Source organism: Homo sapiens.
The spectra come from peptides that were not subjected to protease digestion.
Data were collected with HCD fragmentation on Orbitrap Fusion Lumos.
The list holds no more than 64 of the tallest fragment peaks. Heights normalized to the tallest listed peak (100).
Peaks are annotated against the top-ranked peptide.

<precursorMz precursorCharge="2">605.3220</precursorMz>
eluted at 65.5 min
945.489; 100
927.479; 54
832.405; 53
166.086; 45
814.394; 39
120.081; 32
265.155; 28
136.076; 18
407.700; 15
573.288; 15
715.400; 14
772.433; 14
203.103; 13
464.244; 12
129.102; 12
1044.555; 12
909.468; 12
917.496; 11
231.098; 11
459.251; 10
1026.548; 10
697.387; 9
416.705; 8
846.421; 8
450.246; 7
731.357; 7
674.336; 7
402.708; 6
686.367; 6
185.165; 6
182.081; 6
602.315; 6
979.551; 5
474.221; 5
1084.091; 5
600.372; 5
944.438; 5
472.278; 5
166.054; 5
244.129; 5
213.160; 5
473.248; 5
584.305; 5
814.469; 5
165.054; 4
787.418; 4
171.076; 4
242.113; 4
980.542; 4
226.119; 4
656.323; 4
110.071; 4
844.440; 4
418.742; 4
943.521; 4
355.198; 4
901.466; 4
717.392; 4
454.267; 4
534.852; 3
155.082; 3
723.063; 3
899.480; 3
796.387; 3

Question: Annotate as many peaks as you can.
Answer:
* 120.081 = immonium F
* 166.086 = y1
* 185.165 = int. LV-CO
* 203.103 = a2
* 213.160 = int. LV
* 231.098 = b2
* 244.129 = int. DK
* 265.155 = y2
* 407.700 = b8-H2O^2
* 416.705 = b8^2
* 464.244 = b9-H2O^2
* 473.248 = b9^2
* 474.221 = b4
* 573.288 = b5
* 656.323 = b6-H2O
* 674.336 = b6
* 731.357 = b7
* 814.394 = b8-H2O
* 832.405 = b8
* 917.496 = a9
* 927.479 = b9-H2O
* 945.489 = b9
* 979.551 = y9
* 1026.548 = b10-H2O
* 1044.555 = b10

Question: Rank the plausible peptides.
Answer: TEDKVTGTLVF
Conf.: 99%

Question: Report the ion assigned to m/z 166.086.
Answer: m/z 166.086 represents y1, namely the last residue (F), charge 1+.